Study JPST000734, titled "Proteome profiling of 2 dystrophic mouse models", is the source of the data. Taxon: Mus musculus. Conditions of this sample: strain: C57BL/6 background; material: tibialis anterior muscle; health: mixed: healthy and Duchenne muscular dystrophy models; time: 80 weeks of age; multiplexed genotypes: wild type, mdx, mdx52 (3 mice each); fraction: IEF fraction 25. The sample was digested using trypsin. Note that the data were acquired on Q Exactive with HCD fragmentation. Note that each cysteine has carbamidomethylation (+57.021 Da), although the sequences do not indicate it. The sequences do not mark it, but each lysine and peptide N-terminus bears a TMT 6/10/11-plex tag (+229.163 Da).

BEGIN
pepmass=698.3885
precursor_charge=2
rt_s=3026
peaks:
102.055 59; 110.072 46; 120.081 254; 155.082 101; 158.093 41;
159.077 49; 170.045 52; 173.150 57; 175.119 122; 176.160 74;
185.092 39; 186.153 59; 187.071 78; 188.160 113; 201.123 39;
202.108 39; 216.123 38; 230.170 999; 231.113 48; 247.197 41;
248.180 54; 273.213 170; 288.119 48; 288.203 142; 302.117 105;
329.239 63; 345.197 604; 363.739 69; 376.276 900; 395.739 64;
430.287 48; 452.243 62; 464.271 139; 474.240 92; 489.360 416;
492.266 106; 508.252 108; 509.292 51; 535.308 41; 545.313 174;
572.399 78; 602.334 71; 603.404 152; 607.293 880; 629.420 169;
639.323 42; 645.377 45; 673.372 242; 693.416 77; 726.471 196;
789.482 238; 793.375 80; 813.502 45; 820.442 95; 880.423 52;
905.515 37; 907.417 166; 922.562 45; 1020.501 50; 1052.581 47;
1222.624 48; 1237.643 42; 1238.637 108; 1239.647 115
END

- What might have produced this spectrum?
  - DFDWNLK - 99%

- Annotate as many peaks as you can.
  120.081  F immonium
230.170  tag ion
345.197  b1
376.276  y1
464.271  a2
489.360  y2
492.266  b2
603.404  y3
607.293  b3
789.482  y4
793.375  b4
907.417  b5
1020.501  b6

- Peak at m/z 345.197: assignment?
  The peak at m/z 345.197 belongs to b1, i.e. the first residue (D), charge 1+.

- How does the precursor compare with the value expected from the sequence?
  A theoretical m/z of 698.3873 puts the error at +1.8 ppm.

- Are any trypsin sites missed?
  No.